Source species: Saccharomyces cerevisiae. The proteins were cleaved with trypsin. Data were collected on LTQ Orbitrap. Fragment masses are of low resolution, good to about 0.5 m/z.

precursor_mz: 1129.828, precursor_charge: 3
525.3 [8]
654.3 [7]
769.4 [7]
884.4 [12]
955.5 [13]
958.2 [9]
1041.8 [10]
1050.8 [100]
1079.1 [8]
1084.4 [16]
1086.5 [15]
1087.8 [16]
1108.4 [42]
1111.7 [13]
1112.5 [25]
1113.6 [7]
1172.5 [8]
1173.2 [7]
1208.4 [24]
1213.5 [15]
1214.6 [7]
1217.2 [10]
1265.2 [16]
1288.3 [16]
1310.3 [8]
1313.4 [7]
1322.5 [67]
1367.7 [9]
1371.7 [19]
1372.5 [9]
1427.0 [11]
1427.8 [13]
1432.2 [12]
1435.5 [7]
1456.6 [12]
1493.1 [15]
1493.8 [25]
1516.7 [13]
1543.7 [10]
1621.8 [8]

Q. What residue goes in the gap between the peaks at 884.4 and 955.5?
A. The gap is 71.1, which matches alanine (A), residue mass 71.0.

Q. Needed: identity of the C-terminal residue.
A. Lysine, K.

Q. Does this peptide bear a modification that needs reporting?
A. Negative.

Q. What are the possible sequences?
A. SSDIDQVNNAEDPSRDTSGWEEADDEPAPIK (prob. 99%)

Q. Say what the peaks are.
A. 525.3 = y5+, 654.3 = y6+, 769.4 = y7+, 884.4 = y8+, 955.5 = y9+, 1084.4 = y10+, 1213.5 = y11+, 1456.6 = y13+, 1543.7 = y14+, 1050.8 = y19++, 1108.4 = y20++, 1172.5 = y21++, 1265.2 = y23++, 1322.5 = y24++, 1371.7 = y25++, 1435.5 = y26++, 1493.1 = y27++, 1288.3 = b12+, 1087.8 = b20++, 1217.2 = b22++, 1310.3 = b24++, 1367.7 = b25++, 1432.2 = b26++, 1079.1 = b20-H2O++, 1214.6 = y11+ 13C

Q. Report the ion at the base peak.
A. Assignment for m/z 1050.8: y19++, i.e. the last 19 residues (PSRDTSGWEEADDEPAPIK), charge 2+.

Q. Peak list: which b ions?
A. b12, b20, b22, b24, b25 and b26.

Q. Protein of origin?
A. Coronin-like protein (CRN1, Q06440), residues 484 to 514.

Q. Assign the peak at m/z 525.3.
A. The ion y5+ accounts for m/z 525.3: the last 5 residues (PAPIK), charge 1+.